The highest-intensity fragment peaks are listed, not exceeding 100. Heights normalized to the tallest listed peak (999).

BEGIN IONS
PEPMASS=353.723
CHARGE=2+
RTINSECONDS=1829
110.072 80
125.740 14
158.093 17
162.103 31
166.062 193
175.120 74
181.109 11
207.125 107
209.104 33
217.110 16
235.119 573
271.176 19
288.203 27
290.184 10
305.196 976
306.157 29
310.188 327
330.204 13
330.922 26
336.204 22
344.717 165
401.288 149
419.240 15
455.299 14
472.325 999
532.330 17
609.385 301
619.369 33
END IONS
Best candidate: PHAILR (95%)
PTMs: none
Elemental formula: C32H55N11O7
Backbone bonds with an ion: 5 of 5
Residues whose order the peaks leave open: none
Peaks accounted for: 175.120 y1, 288.203 y2, 401.288 y3, 472.325 y4, 609.385 y5, 305.196 y5++, 235.119 b2, 306.157 b3, 419.240 b4, 532.330 b5, 158.093 y1-NH3, 271.176 y2-NH3, 455.299 y4-NH3, 217.110 b2-H2O, 207.125 a2, 344.717 p-H2O++, 181.109 int(HA-CO), 209.104 int(HA), 110.072 immonium H

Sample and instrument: The sample was prepared from Homo sapiens. Fragmented by HCD.